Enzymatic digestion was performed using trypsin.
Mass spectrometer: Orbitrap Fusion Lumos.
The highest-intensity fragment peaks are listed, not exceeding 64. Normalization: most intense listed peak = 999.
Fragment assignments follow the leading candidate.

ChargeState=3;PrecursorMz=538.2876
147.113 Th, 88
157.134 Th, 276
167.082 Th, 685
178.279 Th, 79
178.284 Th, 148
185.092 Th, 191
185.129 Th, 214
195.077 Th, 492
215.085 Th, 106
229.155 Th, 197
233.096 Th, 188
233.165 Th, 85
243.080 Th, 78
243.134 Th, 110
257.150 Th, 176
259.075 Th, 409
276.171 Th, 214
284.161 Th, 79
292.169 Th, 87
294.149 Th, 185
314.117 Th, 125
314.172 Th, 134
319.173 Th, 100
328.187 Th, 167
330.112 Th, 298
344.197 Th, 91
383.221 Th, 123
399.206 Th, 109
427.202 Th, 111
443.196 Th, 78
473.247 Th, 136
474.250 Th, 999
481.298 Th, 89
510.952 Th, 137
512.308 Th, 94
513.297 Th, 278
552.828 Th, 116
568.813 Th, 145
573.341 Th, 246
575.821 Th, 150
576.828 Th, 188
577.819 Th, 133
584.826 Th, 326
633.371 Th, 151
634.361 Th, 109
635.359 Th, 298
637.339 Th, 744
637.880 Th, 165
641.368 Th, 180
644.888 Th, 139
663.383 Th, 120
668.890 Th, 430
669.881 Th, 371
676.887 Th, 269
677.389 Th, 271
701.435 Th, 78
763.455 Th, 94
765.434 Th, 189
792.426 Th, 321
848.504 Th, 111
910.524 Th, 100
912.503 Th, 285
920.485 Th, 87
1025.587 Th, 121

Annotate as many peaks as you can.
y(1) +K (147.113), y(5) (635.359), y(6) +K (763.455), y(7) +F (910.524), y(8)++ +L (512.308), y(9)++ +E (576.828), y(10)++ +L (633.371), y(11)++ +A (668.890), b(2)-H2O (259.075), b(3)-H2O (330.112), b(4)-H2O (443.196)

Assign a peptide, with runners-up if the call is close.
{"EM(+15.99)ALELFKPFIMK": "confident"}

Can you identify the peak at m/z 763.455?
The peak at m/z 763.455 comes from y(6), that is, the last 6 residues (KPFIMK), charge 1+.

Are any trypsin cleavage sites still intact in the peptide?
No missed sites.